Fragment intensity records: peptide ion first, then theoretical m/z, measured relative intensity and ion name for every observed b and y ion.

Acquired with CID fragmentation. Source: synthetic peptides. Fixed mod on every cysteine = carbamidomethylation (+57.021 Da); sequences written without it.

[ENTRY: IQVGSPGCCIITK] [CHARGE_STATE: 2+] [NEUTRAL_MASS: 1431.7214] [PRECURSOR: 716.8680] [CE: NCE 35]
242.150: 24% [b2]
248.160: 4% [y2]
341.218: 10% [b3]
361.245: 5% [y3]
398.240: 2% [b4]
474.736: 8% [y8^2+]
485.272: 17% [b5]
518.252: 2% [y9^2+]
596.297: 36% [y11^2+]
634.359: 2% [y5]
660.326: 8% [y12^2+]
851.411: 4% [y7]
948.464: 100% [y8]
1035.496: 15% [y9]
1072.491: 5% [b10]
1092.518: 68% [y10]
1185.575: 8% [b11]
1191.586: 72% [y11]
1286.623: 4% [b12]

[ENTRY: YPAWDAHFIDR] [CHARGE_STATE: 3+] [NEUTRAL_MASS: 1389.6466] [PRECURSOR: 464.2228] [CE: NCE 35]
175.119: 4% [y1]
261.123: 10% [b2]
275.653: 1% [y4^2+]
290.146: 1% [y2]
332.160: 3% [b3]
344.182: 6% [y5^2+]
379.701: 70% [y6^2+]
403.230: 9% [y3]
421.185: 13% [b7^2+]
437.214: 10% [y7^2+]
494.719: 4% [b8^2+]
530.254: 26% [y8^2+]
550.298: 25% [y4]
551.261: 7% [b9^2+]
565.773: 74% [y9^2+]
608.775: 7% [b10^2+]
614.299: 100% [y10^2+]
633.267: 29% [b5]
687.357: 3% [y5]
704.304: 3% [b6]
758.394: 1% [y6]
841.363: 1% [b7]
873.421: 3% [y7]

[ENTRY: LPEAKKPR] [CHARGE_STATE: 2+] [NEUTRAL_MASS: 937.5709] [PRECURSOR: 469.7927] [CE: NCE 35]
211.144: 6% [b2]
272.172: 8% [y2]
300.203: 2% [y5^2+]
340.187: 7% [b3]
364.724: 13% [y6^2+]
400.267: 11% [y3]
411.224: 5% [b4]
413.251: 100% [y7^2+]
528.362: 8% [y4]
539.319: 7% [b5]
599.399: 17% [y5]
667.414: 3% [b6]
728.441: 13% [y6]
825.494: 3% [y7]

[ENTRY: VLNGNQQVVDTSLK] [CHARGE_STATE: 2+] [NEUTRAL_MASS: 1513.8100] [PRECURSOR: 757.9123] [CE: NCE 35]
260.197: 5% [y2]
327.203: 5% [b3]
347.229: 18% [y3]
384.224: 3% [b4]
448.277: 33% [y4]
498.267: 8% [b5]
509.282: 2% [y9^2+]
563.304: 77% [y5]
566.304: 2% [y10^2+]
626.326: 9% [b6]
651.836: 100% [y12^2+]
662.372: 73% [y6]
708.378: 7% [y13^2+]
761.440: 5% [y7]
853.453: 13% [b8]
889.499: 40% [y8]
952.521: 20% [b9]
1017.557: 26% [y9]
1067.548: 16% [b10]
1131.600: 15% [y10]
1168.596: 3% [b11]
1188.622: 29% [y11]
1255.628: 3% [b12]
1302.665: 22% [y12]
1368.712: 2% [b13]

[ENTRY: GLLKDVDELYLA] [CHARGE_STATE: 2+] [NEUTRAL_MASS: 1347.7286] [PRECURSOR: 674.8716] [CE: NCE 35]
203.139: 4% [y2]
366.202: 6% [y3]
412.292: 2% [b4]
479.286: 2% [y4]
492.274: 8% [b9^2+]
527.319: 2% [b5]
573.806: 100% [b10^2+]
589.819: 1% [y10^2+]
608.329: 5% [y5]
626.387: 10% [b6]
630.348: 72% [b11^2+]
646.361: 2% [y11^2+]
723.356: 1% [y6]
741.414: 4% [b7]
870.457: 9% [b8]
983.541: 36% [b9]
1146.604: 62% [b10]

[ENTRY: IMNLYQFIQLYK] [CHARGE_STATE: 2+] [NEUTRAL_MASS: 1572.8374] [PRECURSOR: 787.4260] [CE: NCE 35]
245.132: 5% [b2]
310.176: 21% [y2]
359.175: 27% [b3]
423.260: 27% [y3]
472.259: 18% [b4]
551.319: 53% [y4]
608.342: 3% [y9^2+]
635.322: 20% [b5]
664.403: 27% [y5]
665.364: 31% [y10^2+]
730.884: 12% [y11^2+]
763.381: 18% [b6]
811.471: 46% [y6]
910.449: 12% [b7]
939.530: 75% [y7]
1023.533: 24% [b8]
1102.593: 100% [y8]
1151.592: 19% [b9]
1215.677: 17% [y9]
1264.676: 23% [b10]
1329.720: 34% [y10]
1427.739: 41% [b11]

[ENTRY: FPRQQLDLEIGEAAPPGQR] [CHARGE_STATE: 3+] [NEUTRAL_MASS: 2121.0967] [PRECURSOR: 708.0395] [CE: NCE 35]
277.656: 4% [y5^2+]
457.252: 2% [y4]
498.267: 1% [y10^2+]
554.305: 63% [y5]
564.296: 4% [b9^2+]
620.838: 9% [b10^2+]
625.342: 17% [y6]
649.349: 4% [b11^2+]
657.347: 2% [b5]
676.844: 1% [y13^2+]
696.379: 10% [y7]
749.388: 24% [b13^2+]
784.907: 100% [b14^2+]
825.421: 3% [y8]
833.433: 2% [b15^2+]
882.443: 7% [y9]
974.500: 2% [b18^2+]
1127.584: 1% [b9]
1568.807: 2% [b14]